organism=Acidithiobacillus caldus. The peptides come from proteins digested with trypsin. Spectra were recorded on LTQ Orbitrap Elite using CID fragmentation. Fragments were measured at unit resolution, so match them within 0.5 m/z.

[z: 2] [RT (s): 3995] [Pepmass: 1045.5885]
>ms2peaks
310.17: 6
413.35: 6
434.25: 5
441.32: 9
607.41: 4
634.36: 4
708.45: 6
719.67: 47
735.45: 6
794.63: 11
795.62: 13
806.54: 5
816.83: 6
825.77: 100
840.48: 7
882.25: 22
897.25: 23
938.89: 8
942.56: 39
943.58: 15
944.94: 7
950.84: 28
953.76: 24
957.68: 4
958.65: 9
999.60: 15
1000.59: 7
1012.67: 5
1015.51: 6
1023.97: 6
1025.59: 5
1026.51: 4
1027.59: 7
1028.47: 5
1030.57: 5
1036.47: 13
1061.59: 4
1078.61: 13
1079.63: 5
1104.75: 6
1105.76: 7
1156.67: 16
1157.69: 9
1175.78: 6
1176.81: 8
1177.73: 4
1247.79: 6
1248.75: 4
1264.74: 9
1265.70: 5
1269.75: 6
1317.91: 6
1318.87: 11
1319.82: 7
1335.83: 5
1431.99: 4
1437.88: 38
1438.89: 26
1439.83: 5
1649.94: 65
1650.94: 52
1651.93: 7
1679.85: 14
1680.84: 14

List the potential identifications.
- ITIIPDPALLTPHYEIQR (0.99)

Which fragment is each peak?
{"b3-H2O": 310.17, "a4": 413.35, "b4": 441.32, "y5": 708.45, "y12^2+": 719.67, "y14^2+": 825.77, "y15^2+": 882.25, "y7": 942.56, "y7 M+1": 943.58, "b17^2+": 958.65, "y8-H2O": 1025.59, "precursor-H2O^2+": 1036.47, "y9": 1156.67, "y9 M+1": 1157.69, "y10": 1269.75, "y12": 1437.88, "y12 M+1": 1438.89, "y14": 1649.94, "y14 M+1": 1650.94}

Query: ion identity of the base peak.
For m/z 825.77, the assignment is y14^2+: the last 14 residues (PDPALLTPHYEIQR), charge 2+.

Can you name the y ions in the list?
y5, y7, y9, y10, y12, y14 and y15.

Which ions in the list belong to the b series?
b4 and b17.